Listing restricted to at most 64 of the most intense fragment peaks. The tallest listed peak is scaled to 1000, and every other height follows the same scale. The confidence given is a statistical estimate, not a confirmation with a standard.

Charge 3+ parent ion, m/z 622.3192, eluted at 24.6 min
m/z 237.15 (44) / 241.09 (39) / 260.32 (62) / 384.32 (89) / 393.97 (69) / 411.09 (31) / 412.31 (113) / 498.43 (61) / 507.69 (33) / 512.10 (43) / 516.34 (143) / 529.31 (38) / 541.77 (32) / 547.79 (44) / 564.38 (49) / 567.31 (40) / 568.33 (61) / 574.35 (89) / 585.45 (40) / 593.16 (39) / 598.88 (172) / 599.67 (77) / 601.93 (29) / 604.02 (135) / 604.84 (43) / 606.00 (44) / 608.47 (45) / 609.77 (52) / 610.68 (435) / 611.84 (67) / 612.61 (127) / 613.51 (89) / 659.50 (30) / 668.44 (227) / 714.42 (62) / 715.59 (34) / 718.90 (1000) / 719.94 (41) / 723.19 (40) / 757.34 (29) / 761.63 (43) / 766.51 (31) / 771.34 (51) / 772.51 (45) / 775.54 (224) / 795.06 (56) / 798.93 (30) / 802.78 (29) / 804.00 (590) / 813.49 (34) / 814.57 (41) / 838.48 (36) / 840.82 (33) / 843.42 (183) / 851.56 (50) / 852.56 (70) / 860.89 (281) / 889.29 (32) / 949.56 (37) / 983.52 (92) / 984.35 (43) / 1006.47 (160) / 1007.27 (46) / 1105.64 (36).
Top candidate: SGNGLTLQVGDTADKFNK (0.99)
Molecular formula: C79H129N23O29
Theoretical neutral mass: 1863.9327 Da
Bond coverage: 7 of 17
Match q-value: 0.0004
Protein: Flagellin (hag, A0A136WFM5)
Location: 390-407
Organism: Anaerotignum neopropionicum
Measured neutral mass: 1863.936 Da
Order not fixed by the main ion series: S1-G2, L7-Q8, G10-K18
Peaks accounted for:
m/z 237.15 (44) "?" / 241.09 (39) "b3-H2O" / 260.32 (62) "?" / 384.32 (89) "?" / 393.97 (69) "?" / 411.09 (31) "?" / 412.31 (113) "y7(2+) or b5-NH3" / 498.43 (61) "y9(2+)" / 507.69 (33) "?" / 512.10 (43) "?" / 516.34 (143) "?" / 529.31 (38) "?" / 541.77 (32) "?" / 547.79 (44) "y10(2+)" / 564.38 (49) "?" / 567.31 (40) "?" / 568.33 (61) "?" / 574.35 (89) "y16(3+)" / 585.45 (40) "?" / 593.16 (39) "?" / 598.88 (172) "b13-H2O(2+)" / 599.67 (77) "?" / 601.93 (29) "?" / 604.02 (135) "?" / 604.84 (43) "?" / 606.00 (44) "?" / 608.47 (45) "?" / 609.77 (52) "?" / 610.68 (435) "?" / 611.84 (67) "?" / 612.61 (127) "?" / 613.51 (89) "?" / 659.50 (30) "?" / 668.44 (227) "y12(2+)" / 714.42 (62) "?" / 715.59 (34) "?" / 718.90 (1000) "y13(2+)" / 719.94 (41) "?" / 723.19 (40) "?" / 757.34 (29) "?" / 761.63 (43) "?" / 766.51 (31) "?" / 771.34 (51) "b8" / 772.51 (45) "?" / 775.54 (224) "y14(2+)" / 795.06 (56) "?" / 798.93 (30) "?" / 802.78 (29) "?" / 804.00 (590) "y15(2+)" / 813.49 (34) "?" / 814.57 (41) "?" / 838.48 (36) "?" / 840.82 (33) "?" / 843.42 (183) "?" / 851.56 (50) "?" / 852.56 (70) "?" / 860.89 (281) "y16(2+)" / 889.29 (32) "?" / 949.56 (37) "?" / 983.52 (92) "?" / 984.35 (43) "?" / 1006.47 (160) "?" / 1007.27 (46) "?" / 1105.64 (36) "?".

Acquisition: Species in the dataset: Acetobacterium wieringae and Anaerotignum neopropionicum DSM 3847. Experimental condition: strain: Acetobacterium wieringae strain JM + Anaerotignum neopropionicum DSM 3847; material: cell pellet; treatment: carbon monoxide with 20 mM acetate; medium: basal medium with 1 mM formate, 0.1 g/L yeast extract, 20 mM acetate, CO/N2/CO2 (50:30:20) headspace; time: day 4; extract: SDS lysate, in-gel trypsin digest; fraction: gel slice 2. Proteolysis: trypsin. Spectra were acquired by CID fragmentation; the instrument was LTQ Orbitrap. Fragment m/z values are accurate only to about 0.5.